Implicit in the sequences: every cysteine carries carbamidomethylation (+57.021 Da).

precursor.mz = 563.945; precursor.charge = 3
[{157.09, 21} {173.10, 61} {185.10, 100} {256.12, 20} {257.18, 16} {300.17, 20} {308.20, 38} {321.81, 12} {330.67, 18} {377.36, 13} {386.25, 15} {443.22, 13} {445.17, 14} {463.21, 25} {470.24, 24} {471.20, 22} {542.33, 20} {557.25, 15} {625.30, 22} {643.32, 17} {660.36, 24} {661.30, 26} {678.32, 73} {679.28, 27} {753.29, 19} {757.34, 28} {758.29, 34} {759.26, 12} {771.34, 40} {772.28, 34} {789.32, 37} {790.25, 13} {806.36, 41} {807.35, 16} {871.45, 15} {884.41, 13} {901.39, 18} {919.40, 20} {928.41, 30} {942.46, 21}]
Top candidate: LGHYATQLQNTYDR[Label:13C(6)15N(4)] - confident, 99%
Elemental formula: C67[13C]6H110N18[15N]4O24
From protein: Signal transducer and activator of transcription 5B (STAT5B, P51692)
Location: 87-100
Observed mass: 1688.813 Da
Order not fixed by the main ion series: L1-H3, Y4-A5, N10-T11
Assignments: y1 (185.10), y2 (300.17), b3 (308.20), b7-18^2+ (377.36), b7^2+ (386.25), a4 or b8^2+ (443.22), y3-18 (445.17), y3 (463.21), b5 (542.33), b6-18 (625.30), b6 (643.32), y5-18 (660.36), y5-17 (661.30), y5 (678.32), y5 M+1 (679.28), b13^2+ or b7-18 (753.29), b7 (771.34), y13^2+ or y6-17 (789.32), y6 (806.36), y6 M+1 (807.35), b8 (884.41), y7-18 (901.39), y7 (919.40)

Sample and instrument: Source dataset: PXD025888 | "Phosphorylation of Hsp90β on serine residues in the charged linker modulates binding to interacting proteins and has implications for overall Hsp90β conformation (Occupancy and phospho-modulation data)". The sample originates from Homo sapiens. Analysis was carried out on Orbitrap Fusion. Fragment tolerance: 0.5 m/z.